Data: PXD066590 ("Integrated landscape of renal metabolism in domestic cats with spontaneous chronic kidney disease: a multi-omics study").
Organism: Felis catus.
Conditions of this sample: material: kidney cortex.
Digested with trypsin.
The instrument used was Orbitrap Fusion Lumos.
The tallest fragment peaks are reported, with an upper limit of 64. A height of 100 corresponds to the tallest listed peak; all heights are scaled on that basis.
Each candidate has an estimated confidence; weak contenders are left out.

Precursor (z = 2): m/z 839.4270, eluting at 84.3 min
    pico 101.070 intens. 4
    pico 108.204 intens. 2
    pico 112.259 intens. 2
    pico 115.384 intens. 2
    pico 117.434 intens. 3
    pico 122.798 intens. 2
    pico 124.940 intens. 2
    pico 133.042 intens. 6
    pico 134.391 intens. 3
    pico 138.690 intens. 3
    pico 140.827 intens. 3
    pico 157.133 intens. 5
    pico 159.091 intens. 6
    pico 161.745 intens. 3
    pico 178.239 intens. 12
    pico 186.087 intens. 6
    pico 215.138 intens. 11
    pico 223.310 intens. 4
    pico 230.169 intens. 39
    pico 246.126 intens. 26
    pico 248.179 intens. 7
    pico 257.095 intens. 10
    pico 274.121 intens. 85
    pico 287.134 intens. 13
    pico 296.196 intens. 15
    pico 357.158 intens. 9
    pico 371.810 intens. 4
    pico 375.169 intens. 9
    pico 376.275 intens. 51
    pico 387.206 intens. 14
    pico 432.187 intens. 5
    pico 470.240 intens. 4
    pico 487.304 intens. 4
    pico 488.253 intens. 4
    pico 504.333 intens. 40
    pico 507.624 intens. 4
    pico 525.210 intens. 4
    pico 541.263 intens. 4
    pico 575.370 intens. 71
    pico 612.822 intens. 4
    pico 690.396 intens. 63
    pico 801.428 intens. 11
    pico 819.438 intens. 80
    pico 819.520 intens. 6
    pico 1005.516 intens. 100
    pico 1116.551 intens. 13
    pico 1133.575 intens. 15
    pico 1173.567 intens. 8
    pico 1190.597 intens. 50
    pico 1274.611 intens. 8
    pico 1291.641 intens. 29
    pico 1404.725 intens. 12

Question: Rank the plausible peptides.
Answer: LC[Carbamidomethyl]LTGQWEDAQK[TMT6plex]
Conf.: 0.99

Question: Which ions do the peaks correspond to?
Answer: {"y1+": 376.28, "y2+": 504.33, "y3+": 575.37, "y4+": 690.40, "y5+": 819.44, "y6+": 1005.52, "y7+": 1133.58, "y8+": 1190.60, "y9+": 1291.64, "y10+": 1404.73, "b2+": 274.12, "b3+": 387.21, "b4+": 488.25, "y2-NH3+": 487.30, "y5-H2O+": 801.43, "y7-NH3+": 1116.55, "y8-NH3+": 1173.57, "y9-NH3+": 1274.61, "b4-H2O+": 470.24, "a2+": 246.13, "internal GQ": 186.09, "internal LT": 215.14, "internal TGQ": 287.13, "internal C[Carbamidomethyl]LT-H2O": 357.16, "internal C[Carbamidomethyl]LT": 375.17, "internal C[Carbamidomethyl]LTG": 432.19, "imm Q": 101.07, "imm C(cam)": 133.04, "imm W": 159.09, "whole tag": 230.17}

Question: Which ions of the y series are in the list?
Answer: y1, y2, y3, y4, y5, y6, y7, y8, y9 and y10.